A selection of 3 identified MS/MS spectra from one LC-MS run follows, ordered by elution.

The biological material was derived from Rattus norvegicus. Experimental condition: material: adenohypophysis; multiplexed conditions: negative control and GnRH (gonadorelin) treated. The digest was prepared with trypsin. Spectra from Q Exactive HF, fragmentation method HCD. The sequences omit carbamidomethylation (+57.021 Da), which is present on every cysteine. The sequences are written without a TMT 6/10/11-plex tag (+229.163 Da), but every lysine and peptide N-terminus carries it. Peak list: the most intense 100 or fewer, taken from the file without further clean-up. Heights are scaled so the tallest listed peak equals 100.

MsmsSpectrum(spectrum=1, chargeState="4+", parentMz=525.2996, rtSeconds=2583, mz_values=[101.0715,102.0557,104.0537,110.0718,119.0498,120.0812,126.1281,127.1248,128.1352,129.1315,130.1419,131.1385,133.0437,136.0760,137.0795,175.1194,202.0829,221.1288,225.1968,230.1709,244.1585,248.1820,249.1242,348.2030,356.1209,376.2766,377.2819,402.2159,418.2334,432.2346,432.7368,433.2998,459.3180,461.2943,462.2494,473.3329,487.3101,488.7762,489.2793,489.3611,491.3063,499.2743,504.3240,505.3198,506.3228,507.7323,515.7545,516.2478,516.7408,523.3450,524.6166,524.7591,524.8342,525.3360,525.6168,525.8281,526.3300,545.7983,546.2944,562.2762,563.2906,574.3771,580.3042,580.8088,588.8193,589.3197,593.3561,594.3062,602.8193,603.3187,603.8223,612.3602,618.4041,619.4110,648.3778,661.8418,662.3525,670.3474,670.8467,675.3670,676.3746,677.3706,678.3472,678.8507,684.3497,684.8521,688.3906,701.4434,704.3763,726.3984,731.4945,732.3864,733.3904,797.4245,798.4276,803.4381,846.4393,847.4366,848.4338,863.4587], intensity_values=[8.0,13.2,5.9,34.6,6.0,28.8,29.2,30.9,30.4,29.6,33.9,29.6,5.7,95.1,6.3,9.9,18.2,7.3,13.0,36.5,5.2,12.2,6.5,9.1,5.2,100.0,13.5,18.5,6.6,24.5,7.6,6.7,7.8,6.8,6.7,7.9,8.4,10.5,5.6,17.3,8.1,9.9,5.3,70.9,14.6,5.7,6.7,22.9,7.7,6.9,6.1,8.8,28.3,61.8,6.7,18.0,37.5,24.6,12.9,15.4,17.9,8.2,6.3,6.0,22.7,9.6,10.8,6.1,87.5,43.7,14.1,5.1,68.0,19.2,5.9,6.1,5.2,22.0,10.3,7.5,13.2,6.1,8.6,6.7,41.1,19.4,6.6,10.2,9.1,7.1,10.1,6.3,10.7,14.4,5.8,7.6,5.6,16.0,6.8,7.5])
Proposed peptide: GDPIGGHINNYLLEK (99%)
PTMs: only the fixed ones; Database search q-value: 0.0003; Species: Rattus norvegicus; Order taken from the database: G1-D2
Assignments:
  102.0557 imm. E
  110.0718 imm. H
  126.1281 reporter ion
  127.1248 reporter ion
  128.1352 reporter ion
  129.1315 reporter ion
  130.1419 reporter ion
  131.1385 reporter ion
  136.0760 imm. Y
  137.0795 imm. Y isotope
  230.1709 intact tag
  244.1585 y2-H2O^2
  376.2766 y1
  377.2819 y1 isotope
  402.2159 b2
  432.2346 b7^2
  432.7368 b7^2 isotope
  462.2494 int PIGGH
  487.3101 y2-H2O
  488.7762 b8^2
  489.2793 b8^2 isotope
  499.2743 b3
  505.3198 y2
  506.3228 y2 isotope
  545.7983 b9^2
  594.3062 b10-NH3^2
  602.8193 b10^2
  603.3187 b10^2 isotope
  603.8223 b10^2 2nd isotope
  612.3602 b4
  618.4041 y3
  619.4110 y3 isotope
  684.3497 b11^2
  684.8521 b11^2 isotope
  726.3984 b6
  731.4945 y4
  732.3864 b12-NH3^2
  863.4587 b7

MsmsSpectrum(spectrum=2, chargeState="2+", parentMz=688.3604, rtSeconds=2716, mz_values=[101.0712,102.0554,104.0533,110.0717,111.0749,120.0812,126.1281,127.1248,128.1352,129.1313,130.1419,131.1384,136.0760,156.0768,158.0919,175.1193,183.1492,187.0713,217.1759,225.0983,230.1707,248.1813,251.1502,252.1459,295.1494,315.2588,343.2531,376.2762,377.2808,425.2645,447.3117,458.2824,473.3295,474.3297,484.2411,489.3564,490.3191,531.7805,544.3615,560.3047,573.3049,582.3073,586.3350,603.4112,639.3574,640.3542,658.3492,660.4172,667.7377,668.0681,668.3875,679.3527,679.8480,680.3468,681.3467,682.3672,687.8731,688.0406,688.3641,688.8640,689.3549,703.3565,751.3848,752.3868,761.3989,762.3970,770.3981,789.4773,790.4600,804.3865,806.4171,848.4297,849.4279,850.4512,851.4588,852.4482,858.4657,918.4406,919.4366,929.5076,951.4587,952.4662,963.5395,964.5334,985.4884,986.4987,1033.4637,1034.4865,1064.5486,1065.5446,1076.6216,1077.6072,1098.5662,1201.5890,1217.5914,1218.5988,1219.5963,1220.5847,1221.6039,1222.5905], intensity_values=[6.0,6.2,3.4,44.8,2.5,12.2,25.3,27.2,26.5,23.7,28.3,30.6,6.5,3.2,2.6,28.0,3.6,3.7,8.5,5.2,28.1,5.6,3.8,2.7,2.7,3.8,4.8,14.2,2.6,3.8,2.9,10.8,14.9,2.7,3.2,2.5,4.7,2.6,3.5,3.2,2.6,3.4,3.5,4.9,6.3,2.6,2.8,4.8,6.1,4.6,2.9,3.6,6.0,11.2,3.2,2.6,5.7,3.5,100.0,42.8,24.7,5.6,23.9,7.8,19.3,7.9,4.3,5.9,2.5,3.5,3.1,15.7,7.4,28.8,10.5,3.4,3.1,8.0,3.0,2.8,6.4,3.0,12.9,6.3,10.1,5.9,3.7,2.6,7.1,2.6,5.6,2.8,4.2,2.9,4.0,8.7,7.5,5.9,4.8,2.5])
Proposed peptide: IDCWFLHR (98%)
PTMs: only the fixed ones; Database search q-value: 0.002; Species: Rattus norvegicus; Order taken from the database: C3-W4
Assignments:
  110.0717 imm. H
  111.0749 imm. H isotope
  120.0812 imm. F
  126.1281 reporter ion
  127.1248 reporter ion
  128.1352 reporter ion
  129.1313 reporter ion
  130.1419 reporter ion
  131.1384 reporter ion
  158.0919 y1-NH3
  175.1193 y1
  230.1707 intact tag
  295.1494 y2-NH3
  315.2588 a1
  343.2531 b1
  425.2645 y3
  458.2824 b2
  679.3527 p-H2O^2
  679.8480 p-NH3^2
  688.3641 p^2
  688.8640 p^2 isotope
  804.3865 b4
  918.4406 y6
  919.4366 y6 isotope
  951.4587 b5
  952.4662 b5 isotope
  1033.4637 y7
  1064.5486 b6
  1065.5446 b6 isotope
  1201.5890 b7

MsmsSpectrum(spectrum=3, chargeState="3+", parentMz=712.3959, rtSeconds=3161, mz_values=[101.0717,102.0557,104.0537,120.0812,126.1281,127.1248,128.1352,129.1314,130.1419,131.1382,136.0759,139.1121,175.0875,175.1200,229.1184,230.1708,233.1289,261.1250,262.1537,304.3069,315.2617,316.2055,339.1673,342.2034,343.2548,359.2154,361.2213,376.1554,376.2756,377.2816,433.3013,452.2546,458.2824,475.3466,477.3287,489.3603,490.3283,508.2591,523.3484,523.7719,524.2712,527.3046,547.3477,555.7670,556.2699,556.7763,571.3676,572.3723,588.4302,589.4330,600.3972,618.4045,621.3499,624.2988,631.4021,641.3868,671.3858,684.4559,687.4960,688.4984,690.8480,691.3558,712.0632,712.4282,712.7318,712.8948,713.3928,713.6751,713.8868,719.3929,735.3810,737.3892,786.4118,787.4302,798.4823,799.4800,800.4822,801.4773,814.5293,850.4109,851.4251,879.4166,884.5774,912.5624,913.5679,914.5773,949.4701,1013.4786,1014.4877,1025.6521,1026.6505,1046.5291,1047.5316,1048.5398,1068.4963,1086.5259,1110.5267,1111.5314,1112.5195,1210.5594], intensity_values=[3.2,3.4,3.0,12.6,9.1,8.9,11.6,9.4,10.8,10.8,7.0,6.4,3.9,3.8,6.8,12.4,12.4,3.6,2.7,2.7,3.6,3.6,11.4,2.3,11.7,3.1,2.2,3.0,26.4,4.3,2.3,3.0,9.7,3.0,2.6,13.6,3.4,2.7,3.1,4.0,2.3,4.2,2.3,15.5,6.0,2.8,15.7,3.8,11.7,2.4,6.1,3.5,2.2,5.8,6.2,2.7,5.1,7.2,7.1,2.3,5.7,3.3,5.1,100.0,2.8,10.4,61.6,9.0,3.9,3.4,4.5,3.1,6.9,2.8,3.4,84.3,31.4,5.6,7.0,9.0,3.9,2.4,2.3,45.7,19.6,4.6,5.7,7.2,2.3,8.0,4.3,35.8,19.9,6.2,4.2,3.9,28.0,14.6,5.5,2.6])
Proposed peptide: EVILDLIPYDNIM(ox)VSR (99%)
PTMs: oxidation on M13; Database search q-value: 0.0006; Species: Rattus norvegicus; Order taken from the database: none
Assignments:
  102.0557 imm. E
  104.0537 imm. M
  126.1281 reporter ion
  127.1248 reporter ion
  128.1352 reporter ion
  129.1314 reporter ion
  130.1419 reporter ion
  131.1382 reporter ion
  136.0759 imm. Y
  175.1200 y1
  229.1184 int LD
  230.1708 intact tag
  233.1289 int PY-CO
  261.1250 int PY
  262.1537 y2
  342.2034 int ILD
  359.2154 b1
  361.2213 y3
  376.1554 int PYD
  458.2824 b2
  508.2591 y4
  523.7719 y9-CH4SO^2
  524.2712 y9-CH4SO^2 isotope
  555.7670 y9^2
  556.2699 y9^2 isotope
  556.7763 y9^2 2nd isotope
  571.3676 b3
  572.3723 b3 isotope
  621.3499 y5
  671.3858 y6-CH4SO
  684.4559 b4
  735.3810 y6
  786.4118 y7-CH4SO
  799.4800 b5
  800.4822 b5 isotope
  850.4109 y7
  912.5624 b6
  913.5679 b6 isotope
  914.5773 b6 2nd isotope
  1013.4786 y8
  1014.4877 y8 isotope
  1025.6521 b7
  1026.6505 b7 isotope
  1046.5291 y9-CH4SO
  1047.5316 y9-CH4SO isotope
  1048.5398 y9-CH4SO 2nd isotope
  1110.5267 y9
  1111.5314 y9 isotope